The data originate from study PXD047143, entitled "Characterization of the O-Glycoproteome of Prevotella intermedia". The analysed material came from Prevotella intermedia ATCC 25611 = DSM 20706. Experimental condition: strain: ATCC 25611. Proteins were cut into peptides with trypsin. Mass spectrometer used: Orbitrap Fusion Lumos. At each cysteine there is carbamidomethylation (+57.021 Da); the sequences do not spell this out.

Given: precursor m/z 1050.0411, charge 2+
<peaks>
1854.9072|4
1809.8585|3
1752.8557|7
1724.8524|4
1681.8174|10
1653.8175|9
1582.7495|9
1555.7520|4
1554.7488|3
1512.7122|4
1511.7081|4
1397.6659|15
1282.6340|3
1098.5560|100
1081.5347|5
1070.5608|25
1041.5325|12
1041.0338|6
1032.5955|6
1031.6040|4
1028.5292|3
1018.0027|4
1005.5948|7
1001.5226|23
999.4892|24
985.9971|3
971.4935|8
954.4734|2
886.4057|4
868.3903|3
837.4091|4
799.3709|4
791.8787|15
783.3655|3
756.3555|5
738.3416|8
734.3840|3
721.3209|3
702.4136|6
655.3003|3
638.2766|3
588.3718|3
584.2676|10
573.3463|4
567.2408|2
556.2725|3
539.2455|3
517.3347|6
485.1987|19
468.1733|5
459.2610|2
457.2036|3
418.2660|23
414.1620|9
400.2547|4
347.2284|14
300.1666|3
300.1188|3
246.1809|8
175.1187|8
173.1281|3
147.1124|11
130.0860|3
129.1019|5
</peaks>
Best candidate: RYTNTYSIVPSDNAVATVK (firm)
Precursor error: -0.9 ppm
Matched intensity: 82%
Bond coverage: 12 of 18
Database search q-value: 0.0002
Protein match: SusC/RagA family protein (CUB97_06180, A0A2M8M9J5)
Location: 707-725
Protein's organism: Prevotella intermedia
Measured neutral mass: 2098.068 Da
Peptide ends: one end was not made by the enzyme
Residues the ladder does not order: R1-Y6, P10-S11
Interpreted peaks: 1098.5560 = b9; 1070.5608 = a9; 999.4892 = b8; 1001.5226 = y10; 418.2660 = y4; 485.1987 = internal PSDNA; 1397.6659 = b12; 791.8787 = b14++; 347.2284 = y3; 1041.5325 = prec-NH3++; 147.1124 = y1; 584.2676 = internal PSDNAV; 1681.8174 = b15; 414.1620 = internal PSDN; 1653.8175 = a15; 1582.7495 = b14; 246.1809 = y2; 971.4935 = a8; 1752.8557 = b16; 702.4136 = y7; 517.3347 = y5; 1041.0338 = prec-H2O++; 129.1019 = y1-H2O; 756.3555 = b13++; 1081.5347 = b9-NH3; 1555.7520 = a14 M+1; 799.3709 = b6; 1512.7122 = b13 M+1; 886.4057 = b7; 1724.8524 = a16; 1511.7081 = b13; 400.2547 = y4-H2O; 1282.6340 = b11; 1554.7488 = a14; 868.3903 = b7-H2O; 300.1188 = internal PSD; 130.0860 = y1-NH3; 783.3655 = b14-NH3++; 588.3718 = y6